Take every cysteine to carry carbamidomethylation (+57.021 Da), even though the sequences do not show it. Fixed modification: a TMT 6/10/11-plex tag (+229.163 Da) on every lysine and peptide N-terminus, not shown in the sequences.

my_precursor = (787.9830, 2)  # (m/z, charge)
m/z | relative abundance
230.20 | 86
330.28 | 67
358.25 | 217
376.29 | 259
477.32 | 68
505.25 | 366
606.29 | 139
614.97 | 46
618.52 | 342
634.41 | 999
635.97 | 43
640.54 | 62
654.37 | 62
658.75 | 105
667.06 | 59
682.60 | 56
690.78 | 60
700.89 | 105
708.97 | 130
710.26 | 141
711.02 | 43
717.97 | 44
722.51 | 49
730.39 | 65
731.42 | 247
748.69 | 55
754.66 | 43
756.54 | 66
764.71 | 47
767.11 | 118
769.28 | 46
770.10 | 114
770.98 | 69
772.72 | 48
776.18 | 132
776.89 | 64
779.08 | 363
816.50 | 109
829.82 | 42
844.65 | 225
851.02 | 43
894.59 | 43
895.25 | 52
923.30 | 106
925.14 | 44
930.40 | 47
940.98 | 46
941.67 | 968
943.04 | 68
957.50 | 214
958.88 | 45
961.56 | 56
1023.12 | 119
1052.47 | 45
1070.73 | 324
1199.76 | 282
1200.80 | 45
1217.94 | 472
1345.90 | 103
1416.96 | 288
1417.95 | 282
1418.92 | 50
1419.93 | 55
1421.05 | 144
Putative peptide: QFEPILLQ(deam)K
Confidence: 0.99
Mods: deamidation on Q8; Molecular formula: C69[13C]8H125N13[15N]2O19; Calculated monoisotopic mass: 1573.9485 Da; Error: +1.9 ppm; Explained intensity: 61%; Cleavages seen: 6 of 8; From protein: BOS complex subunit NCLN (PAPYR_1996, A0ABQ8UQJ0); Protein positions: 97-105
Assigned peaks: {"a1": 330.28, "b1": 358.25, "y1": 376.29, "a2": 477.32, "y2 or b2": 505.25, "a3": 606.29, "y3": 618.52, "b3": 634.41, "b4": 731.42, "parent-H2O++": 779.08, "a5": 816.50, "y5": 844.65, "y6": 941.67, "b6": 957.50, "y7": 1070.73, "b8": 1199.76, "y8": 1217.94}

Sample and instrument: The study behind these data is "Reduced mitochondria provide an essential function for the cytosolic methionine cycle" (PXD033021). Taxon: Paratrimastix pyriformis. Conditions of this sample: material: cells; tmt channels: differential centrifugation subcellular fractions (LOPIT). Proteolysis was carried out with trypsin. The measurements used Orbitrap Fusion as the mass spectrometer and CID for fragmentation. Fragment tolerance: 0.5 m/z.